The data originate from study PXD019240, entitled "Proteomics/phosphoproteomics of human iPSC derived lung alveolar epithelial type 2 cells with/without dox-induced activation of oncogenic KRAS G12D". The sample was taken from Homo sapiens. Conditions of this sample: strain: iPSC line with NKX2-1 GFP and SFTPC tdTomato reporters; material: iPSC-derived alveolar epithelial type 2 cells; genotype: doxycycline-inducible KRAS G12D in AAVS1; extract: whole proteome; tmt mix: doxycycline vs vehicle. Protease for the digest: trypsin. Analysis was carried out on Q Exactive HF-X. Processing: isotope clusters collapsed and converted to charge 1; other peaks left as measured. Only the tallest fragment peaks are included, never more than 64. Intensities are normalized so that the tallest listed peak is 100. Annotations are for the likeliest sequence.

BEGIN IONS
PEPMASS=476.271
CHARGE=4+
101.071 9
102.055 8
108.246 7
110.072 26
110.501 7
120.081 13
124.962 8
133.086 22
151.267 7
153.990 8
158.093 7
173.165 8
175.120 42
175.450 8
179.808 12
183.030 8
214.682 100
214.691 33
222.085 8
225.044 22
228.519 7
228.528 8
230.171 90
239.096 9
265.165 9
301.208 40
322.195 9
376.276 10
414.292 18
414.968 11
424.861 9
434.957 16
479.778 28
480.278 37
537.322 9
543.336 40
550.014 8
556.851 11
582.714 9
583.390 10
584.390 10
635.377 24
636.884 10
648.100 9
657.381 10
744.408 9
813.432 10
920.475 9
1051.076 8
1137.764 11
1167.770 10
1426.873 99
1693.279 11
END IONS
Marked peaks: imm(E) 102.055, imm(H) 110.072, y1-NH3 158.093, y1 175.120, tag ion 230.171, b1 301.208, b2 414.292, y6^2+ 479.778, b3 543.336, b4 657.381, b5 744.408, b6-H2O 813.432
Ranked matches:
1. (tmt)-ALENSSLMK(tmt)GTHR (99%)
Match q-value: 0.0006
Measured neutral mass: 1901.055 Da